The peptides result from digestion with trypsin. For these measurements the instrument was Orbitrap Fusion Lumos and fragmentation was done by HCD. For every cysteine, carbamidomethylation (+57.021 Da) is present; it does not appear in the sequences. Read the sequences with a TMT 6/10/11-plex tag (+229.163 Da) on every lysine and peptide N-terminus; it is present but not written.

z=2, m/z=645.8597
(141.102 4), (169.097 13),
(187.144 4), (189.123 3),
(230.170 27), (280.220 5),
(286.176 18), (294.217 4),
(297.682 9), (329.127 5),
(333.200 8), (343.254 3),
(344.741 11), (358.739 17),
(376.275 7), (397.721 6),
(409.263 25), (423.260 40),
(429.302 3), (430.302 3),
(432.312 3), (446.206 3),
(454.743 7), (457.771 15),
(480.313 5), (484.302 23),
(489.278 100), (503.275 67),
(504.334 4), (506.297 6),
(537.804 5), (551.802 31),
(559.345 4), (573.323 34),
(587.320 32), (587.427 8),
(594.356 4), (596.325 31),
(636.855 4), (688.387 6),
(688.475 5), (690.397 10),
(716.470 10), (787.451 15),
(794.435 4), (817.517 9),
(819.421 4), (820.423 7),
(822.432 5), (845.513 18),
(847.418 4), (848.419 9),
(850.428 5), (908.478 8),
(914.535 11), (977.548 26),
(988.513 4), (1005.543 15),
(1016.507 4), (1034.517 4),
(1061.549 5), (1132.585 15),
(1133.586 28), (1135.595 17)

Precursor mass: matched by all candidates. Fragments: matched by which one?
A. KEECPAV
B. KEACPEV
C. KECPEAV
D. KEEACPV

Select A (KEECPAV).

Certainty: 0.99
Identified fragments: 189.123: y2, 230.170: tag ion, 286.176: y3, 329.127: int(CPA), 446.206: y4, 503.275: b4^2, 551.802: b5^2, 587.320: b6^2, 587.427: b1, 636.855: parent-18^2, 688.475: a2, 716.470: b2, 817.517: a3, 845.513: b3, 977.548: a4, 988.513: b4-17, 1005.543: b4